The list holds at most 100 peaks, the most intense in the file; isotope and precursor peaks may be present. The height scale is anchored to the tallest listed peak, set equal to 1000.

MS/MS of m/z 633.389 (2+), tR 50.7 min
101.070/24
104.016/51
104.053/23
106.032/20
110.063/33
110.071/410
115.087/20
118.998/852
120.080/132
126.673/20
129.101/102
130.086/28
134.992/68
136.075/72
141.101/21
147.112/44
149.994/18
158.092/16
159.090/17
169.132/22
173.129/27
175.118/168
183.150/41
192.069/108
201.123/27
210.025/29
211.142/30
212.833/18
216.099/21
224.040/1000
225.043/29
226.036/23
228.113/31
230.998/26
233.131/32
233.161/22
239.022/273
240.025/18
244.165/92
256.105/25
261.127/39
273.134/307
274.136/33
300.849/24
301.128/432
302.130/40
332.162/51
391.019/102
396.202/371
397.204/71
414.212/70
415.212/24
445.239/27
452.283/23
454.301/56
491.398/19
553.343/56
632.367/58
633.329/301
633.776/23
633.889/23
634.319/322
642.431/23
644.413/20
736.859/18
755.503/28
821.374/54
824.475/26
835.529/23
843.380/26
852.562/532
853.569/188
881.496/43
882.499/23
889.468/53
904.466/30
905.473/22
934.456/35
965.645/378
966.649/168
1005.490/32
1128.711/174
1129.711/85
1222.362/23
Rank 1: HYLPLIQLLR, probability 99%
Modifications: none; Molecular formula: C61H100N16O13; Calculated mass: 1264.7656 Da; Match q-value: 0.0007; Neutral mass: 1264.763 Da; Order taken from the database: I6-L9
Labelled peaks: 101.07 immonium Q, 110.07 immonium H, 136.08 immonium Y, 158.09 y1-NH3, 175.12 y1, 183.15 int LP-CO, 211.14 int LP, 273.13 a2, 274.14 a2 13C, 301.13 b2, 302.13 b2 13C, 396.20 b3-H2O, 397.20 b3-H2O 13C, 414.21 b3, 415.21 b3 13C, 452.28 int PLIQ, 642.43 y5, 755.50 y6, 835.53 y7-NH3, 852.56 y7, 853.57 y7 13C, 965.65 y8, 966.65 y8 13C, 1128.71 y9, 1129.71 y9 13C

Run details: The protease used was trypsin. Acquisition was done on Q Exactive HF.